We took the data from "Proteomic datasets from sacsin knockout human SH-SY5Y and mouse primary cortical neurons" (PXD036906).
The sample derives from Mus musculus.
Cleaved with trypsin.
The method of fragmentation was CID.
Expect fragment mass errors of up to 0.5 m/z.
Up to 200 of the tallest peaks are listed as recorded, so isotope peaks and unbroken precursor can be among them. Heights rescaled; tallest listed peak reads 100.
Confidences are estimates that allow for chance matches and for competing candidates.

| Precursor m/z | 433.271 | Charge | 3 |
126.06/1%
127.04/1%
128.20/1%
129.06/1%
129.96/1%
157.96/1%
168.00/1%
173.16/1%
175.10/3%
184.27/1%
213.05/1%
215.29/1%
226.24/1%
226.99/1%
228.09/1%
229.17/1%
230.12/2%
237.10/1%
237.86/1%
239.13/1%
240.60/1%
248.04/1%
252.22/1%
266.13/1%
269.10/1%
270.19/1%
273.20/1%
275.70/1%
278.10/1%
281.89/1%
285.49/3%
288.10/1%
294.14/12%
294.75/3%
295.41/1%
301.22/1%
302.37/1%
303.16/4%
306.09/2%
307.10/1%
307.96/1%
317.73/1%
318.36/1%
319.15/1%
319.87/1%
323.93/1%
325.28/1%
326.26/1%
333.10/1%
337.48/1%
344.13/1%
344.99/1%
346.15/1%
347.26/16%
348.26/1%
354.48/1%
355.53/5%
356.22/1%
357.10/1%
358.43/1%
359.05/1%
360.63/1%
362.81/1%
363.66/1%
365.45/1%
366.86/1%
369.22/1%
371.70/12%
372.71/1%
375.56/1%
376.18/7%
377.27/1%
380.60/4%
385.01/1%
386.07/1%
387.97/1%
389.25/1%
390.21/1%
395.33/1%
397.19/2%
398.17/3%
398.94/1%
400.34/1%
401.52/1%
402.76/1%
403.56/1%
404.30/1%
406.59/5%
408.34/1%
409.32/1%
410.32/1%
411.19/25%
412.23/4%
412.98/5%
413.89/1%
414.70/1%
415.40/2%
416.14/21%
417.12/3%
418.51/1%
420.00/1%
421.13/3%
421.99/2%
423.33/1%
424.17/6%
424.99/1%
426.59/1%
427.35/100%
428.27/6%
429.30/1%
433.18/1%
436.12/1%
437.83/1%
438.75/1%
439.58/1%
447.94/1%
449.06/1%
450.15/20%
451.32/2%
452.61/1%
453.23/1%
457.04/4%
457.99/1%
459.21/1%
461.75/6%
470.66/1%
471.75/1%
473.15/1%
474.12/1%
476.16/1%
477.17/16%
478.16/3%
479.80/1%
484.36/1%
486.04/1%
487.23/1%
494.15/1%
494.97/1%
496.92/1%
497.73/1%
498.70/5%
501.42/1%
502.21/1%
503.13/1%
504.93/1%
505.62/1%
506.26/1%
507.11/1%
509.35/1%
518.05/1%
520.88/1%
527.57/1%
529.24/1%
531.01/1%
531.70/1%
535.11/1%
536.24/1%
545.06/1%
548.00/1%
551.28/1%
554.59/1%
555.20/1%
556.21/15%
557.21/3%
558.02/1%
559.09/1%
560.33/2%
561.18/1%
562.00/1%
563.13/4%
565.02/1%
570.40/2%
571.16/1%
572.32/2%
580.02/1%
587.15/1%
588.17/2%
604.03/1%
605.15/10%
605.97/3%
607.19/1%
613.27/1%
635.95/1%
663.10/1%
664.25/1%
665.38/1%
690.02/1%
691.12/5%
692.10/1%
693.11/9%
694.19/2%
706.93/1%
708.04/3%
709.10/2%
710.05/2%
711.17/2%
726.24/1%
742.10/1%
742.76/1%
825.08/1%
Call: (+229.16)-NIVHQTK(+229.16) (confident)
Formula: C52[13C]8H102N14[15N]2O15 | Intensity explained: 51% | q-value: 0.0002 | From protein: Aftiphilin (Aftph, Q80WT5) | Residues: 160-166 | Measured neutral mass: 1296.791 Da | Residues the ladder does not order: N1-I2
Assignments:
* 303.16 = y3 2+
* 347.26 = b4 2+
* 371.70 = y4 2+
* 376.18 = y1
* 377.27 = y1 isotope
* 411.19 = b5 2+
* 421.13 = y5 2+
* 427.35 = p-H2O 3+
* 457.04 = b2
* 457.99 = b2 isotope
* 461.75 = b6 2+
* 477.17 = y2
* 478.16 = y2 isotope
* 556.21 = b3
* 557.21 = b3 isotope
* 605.15 = y3
* 605.97 = y3 isotope
* 693.11 = b4
* 694.19 = b4 isotope